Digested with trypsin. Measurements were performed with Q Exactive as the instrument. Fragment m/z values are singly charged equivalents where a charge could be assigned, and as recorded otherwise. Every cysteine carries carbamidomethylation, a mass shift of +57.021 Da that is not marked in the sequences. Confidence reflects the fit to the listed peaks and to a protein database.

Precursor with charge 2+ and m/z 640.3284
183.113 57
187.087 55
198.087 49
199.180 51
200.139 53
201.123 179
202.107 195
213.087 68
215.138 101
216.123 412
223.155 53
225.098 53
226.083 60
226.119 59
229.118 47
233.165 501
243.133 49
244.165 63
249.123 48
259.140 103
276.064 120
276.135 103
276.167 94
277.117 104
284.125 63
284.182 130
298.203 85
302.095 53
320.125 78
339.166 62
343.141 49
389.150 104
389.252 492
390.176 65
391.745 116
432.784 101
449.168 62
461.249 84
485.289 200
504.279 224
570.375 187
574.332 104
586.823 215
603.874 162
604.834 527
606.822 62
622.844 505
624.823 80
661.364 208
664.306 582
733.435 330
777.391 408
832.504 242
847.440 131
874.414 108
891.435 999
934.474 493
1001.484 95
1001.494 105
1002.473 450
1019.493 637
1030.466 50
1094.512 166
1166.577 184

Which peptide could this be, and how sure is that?
IFQNLCDITR
Confidence: 99%
Could also be: nothing close

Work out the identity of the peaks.
internal DI-CO = 201.123; internal IT = 215.138; internal DI = 229.118; a2 = 233.165; y2-NH3 = 259.140; internal CD = 276.064; internal FQ = 276.135; y2 = 276.167; internal LCD = 389.150; y3 = 389.252; internal FQN = 390.176; y4 = 504.279; y5 = 664.306; y6 = 777.391; y7-NH3 = 874.414; y7 = 891.435; y8-H2O = 1001.484; y8-NH3 = 1002.473; y8 = 1019.493; y9 = 1166.577

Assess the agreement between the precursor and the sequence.
Theoretical m/z = 640.3268, thus error = +2.5 ppm.

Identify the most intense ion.
Ion: y7. m/z: 891.435. Corresponds to the last 7 residues (NLCDITR), charge 1+.

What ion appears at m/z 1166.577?
At m/z 1166.577 the ion is y9, which denotes the last 9 residues (FQNLCDITR), charge 1+.